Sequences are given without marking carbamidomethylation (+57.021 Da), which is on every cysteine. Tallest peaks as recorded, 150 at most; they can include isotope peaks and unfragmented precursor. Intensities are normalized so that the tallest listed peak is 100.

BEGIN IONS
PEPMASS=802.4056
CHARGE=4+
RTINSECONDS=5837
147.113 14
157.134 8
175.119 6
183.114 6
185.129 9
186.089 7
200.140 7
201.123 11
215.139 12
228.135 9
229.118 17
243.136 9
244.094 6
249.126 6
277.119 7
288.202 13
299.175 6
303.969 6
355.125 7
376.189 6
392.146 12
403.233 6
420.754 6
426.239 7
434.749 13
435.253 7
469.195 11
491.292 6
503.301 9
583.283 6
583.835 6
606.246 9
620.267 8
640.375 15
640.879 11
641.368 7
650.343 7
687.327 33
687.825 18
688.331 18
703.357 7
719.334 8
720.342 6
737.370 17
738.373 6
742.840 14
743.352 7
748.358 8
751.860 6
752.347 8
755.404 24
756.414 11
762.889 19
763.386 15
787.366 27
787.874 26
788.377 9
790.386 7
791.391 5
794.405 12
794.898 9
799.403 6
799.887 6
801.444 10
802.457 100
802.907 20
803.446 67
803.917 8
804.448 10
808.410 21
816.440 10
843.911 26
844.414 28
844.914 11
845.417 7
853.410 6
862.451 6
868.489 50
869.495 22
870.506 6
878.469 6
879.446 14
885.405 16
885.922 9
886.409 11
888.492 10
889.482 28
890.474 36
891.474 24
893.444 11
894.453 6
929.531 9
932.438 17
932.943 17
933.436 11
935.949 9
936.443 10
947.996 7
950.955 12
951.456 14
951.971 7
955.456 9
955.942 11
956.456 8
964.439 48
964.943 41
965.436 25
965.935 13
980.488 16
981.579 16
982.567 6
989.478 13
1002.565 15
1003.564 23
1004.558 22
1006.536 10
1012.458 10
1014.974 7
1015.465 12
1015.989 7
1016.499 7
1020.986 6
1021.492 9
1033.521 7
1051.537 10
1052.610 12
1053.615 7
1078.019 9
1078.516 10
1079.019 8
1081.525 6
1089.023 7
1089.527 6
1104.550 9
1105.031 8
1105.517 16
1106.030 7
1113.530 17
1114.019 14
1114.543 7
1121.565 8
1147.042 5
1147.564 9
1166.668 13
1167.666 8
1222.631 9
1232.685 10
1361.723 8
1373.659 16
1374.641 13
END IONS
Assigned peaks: y1 147.113, y7 878.469, y8 1006.536, y9 1121.565, y10 1222.631, y15^2+ 885.405, y16^2+ 935.949, y17^2+ 964.439, y18^2+ 1020.986, y19^2+ 1078.019, y20^2+ 1113.530, b5 641.368, b6 755.404, b7 868.489, b7^2+ 434.749, b8 981.579, b8^2+ 491.292, b9 1052.610, b10 1166.668, b10^2+ 583.835, b11^2+ 640.375, y3-NH3^2+ 200.140, y9-NH3 1104.550, y13-H2O^2+ 790.386, y15-CH4SO^2+ 853.410, y17-CH4SO^2+ 932.438, y17-H2O^2+ 955.456, y17-NH3^2+ 955.942, y18-NH3^2+ 1012.458, y20-CH4SO^2+ 1081.525, y20-NH3^2+ 1105.031, b7-NH3^2+ 426.239, internal IAN 299.175, internal FED 392.146, b7^2+ M+1 435.253, b11^2+ M+1 640.879, b6 M+1 756.414, b7 M+1 869.495, b7 M+2 870.506, y17-CH4SO^2+ M+1 932.943, y17-CH4SO^2+ M+2 933.436, y17^2+ M+1 964.943, y17^2+ M+2 965.436, y17^2+ M+3 965.935, y18^2+ M+1 1021.492, b9 M+1 1053.615, y19^2+ M+1 1078.516, y19^2+ M+2 1079.019, b10 M+1 1167.666
Shortlist: {"LRELENLIANLGTGDEM(ox)VTDQAFEDRLK": "90%"}
Mods: oxidation on M17
Elemental formula: C136H224N38O49S
Explained intensity: 33%
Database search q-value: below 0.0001
Taxon: Bos taurus
Neutral mass: 3205.593 Da
Residues whose order the peaks leave open: L1-E5, G14-V18, A22-L27
Further peaks fit a co-eluting peptide: IDFEDVIAEPEGTHSFDGIWK, 3+, precursor 802.38. Ions: b2 229.118, b3 376.189, y4 503.301, y10 1147.564, y12 1373.659

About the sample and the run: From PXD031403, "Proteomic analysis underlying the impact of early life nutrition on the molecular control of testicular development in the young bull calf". The sample was obtained from Bos taurus. Recorded for this sample: material: testes parenchyma. Enzyme used for proteolysis: trypsin. Tandem mass spectra were obtained on Q Exactive by means of HCD fragmentation.